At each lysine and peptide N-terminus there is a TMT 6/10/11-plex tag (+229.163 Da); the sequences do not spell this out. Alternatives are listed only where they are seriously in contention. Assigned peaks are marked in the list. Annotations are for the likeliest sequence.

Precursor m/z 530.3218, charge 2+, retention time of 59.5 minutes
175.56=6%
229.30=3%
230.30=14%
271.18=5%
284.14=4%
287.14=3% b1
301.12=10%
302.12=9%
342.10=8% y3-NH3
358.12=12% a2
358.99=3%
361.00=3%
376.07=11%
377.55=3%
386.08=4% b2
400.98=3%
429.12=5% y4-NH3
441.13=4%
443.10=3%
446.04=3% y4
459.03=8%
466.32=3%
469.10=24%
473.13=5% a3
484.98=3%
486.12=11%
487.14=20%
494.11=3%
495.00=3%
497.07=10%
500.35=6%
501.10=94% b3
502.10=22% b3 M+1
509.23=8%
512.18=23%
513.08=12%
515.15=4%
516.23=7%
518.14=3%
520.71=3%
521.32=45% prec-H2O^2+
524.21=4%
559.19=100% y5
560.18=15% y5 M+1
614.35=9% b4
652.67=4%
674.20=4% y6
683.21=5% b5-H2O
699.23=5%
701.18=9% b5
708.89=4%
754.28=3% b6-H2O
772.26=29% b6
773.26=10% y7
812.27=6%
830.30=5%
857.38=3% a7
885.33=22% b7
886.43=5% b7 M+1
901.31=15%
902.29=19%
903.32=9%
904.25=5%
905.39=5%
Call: GVDLSALR, high, 99%
Calculated mass: 1058.6287 Da
Precursor error: +0.3 ppm
Intensity explained: 57%
From protein: Histone-arginine methyltransferase CARM1 (CARM1, Q86X55)
Location: 320-327
Species: Homo sapiens
Termini: one end was not made by the enzyme

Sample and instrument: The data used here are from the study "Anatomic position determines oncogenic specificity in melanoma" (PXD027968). The sample comes from Homo sapiens. Sample details: strain: WM3918; material: melanoma cells; genotype: CRKL overexpression; extract: anti-V5 immunoprecipitation; multiplexed groups: V5-tagged CRKL bait (6 replicates) and untagged CRKL control (5 replicates). Protein cleavage by trypsin. Spectra were recorded on Orbitrap Fusion Lumos using CID fragmentation. Low-resolution MS/MS; allow 0.5 m/z on fragment masses.